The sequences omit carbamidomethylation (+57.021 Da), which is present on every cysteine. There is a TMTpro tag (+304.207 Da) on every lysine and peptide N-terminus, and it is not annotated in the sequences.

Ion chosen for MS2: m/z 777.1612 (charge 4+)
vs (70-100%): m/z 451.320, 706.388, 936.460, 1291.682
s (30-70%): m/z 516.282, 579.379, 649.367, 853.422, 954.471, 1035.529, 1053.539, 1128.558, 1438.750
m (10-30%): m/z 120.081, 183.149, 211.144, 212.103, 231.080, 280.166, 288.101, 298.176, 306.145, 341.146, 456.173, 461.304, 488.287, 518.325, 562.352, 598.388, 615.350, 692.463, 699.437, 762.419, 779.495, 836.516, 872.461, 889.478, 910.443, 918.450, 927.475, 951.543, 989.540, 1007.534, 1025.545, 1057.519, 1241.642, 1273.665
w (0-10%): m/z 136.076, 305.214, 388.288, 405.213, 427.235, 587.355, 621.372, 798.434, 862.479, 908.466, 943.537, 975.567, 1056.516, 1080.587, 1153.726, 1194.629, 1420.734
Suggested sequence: GVGMGM(+15.99)TVPISFAVFPNEDGSLQK (99%)
Theoretical neutral mass: 3104.6172 Da; Error: -0.5 ppm; Matched intensity: 78%; Bonds covered: 17 of 23; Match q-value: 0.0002; Organism: Rattus norvegicus; Measured neutral mass: 3104.616 Da; Residues whose order the peaks leave open: G1-V2, P9-V14
Fragment matches: 120.081 imm. F; 183.149 internal-PI-CO; 211.144 internal-PI; 212.103 internal-PN; 280.166 internal-TVP-H2O; 298.176 internal-TVP; 305.214 cleaved tag; 306.145 internal-SFA; 341.146 internal-PNE; 405.213 internal-SFAV; 451.320 y1; 456.173 internal-PNED; 461.304 b2; 516.282 internal-PISFA; 518.325 b3; 562.352 y2-NH3; 579.379 y2; 615.350 internal-PISFAV; 621.372 a4; 649.367 b4; 692.463 y3; 706.388 b5; 779.495 y4; 836.516 y5; 853.422 b6; 936.460 b7-H2O; 951.543 y6; 954.471 b7; 989.540 b8-CH4SO; 1025.545 a8; 1035.529 b8-H2O; 1053.539 b8; 1080.587 y7; 1194.629 y8; 1273.665 y9-H2O; 1291.682 y9; 1420.734 y10-H2O; 1438.750 y10

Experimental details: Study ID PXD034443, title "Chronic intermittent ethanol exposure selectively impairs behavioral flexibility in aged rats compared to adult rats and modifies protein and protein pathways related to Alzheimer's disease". Source organism: Rattus norvegicus. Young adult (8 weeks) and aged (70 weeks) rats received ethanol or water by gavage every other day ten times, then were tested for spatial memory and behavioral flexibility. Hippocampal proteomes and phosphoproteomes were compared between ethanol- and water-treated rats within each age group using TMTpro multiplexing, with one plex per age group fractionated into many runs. Sample conditions: material: hippocampus; time: young adult (8 weeks old at start); tmt mix: ethanol gavage and water gavage rats; fraction: 10. Digestion enzyme: trypsin. The mass spectrometer was Q Exactive HF.